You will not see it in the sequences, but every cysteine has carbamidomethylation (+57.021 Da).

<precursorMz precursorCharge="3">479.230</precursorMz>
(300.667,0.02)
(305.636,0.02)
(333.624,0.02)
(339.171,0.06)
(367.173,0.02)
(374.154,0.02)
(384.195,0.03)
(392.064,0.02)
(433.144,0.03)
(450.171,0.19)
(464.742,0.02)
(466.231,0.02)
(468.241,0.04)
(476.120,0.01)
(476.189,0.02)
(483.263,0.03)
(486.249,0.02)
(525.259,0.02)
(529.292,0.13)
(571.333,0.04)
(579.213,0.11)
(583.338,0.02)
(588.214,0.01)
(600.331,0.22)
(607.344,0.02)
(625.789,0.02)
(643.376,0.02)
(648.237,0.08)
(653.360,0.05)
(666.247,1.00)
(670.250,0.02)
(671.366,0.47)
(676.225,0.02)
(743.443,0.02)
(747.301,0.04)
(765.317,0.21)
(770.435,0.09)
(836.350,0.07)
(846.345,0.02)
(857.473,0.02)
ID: KGTIEAAVSECDR, 99%
Modified residues: only the fixed ones
Formula: C57H98N18O23S
Theoretical neutral mass: 1434.6773 Da
Intensity explained: 85%
Source protein: Laminin subunit alpha-3 (Lama3, Q61789)
Location: 1358-1370
Identified fragments: y5 = 666.247 | b7 = 671.366 | b6 = 600.331 | y6 = 765.317 | y3 = 450.171 | b5 = 529.292 | y4 = 579.213 | b8 = 770.435 | y5-18 = 648.237 | y7 = 836.350 | b7-18 = 653.360 | y6-18 = 747.301 | y3-17 = 433.144 | b6^2+ = 300.667 | a7 = 643.376 | b9 = 857.473 | y11^2+ = 625.789 | y5^2+ = 333.624 | y6-18^2+ = 374.154

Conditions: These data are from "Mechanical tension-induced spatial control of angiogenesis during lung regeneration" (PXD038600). The sample under study is from Mus musculus. Sample conditions: strain: C57BL/6; material: lung; extract: extracellular matrix. The protease used was trypsin. Instrument of acquisition: Q Exactive HF.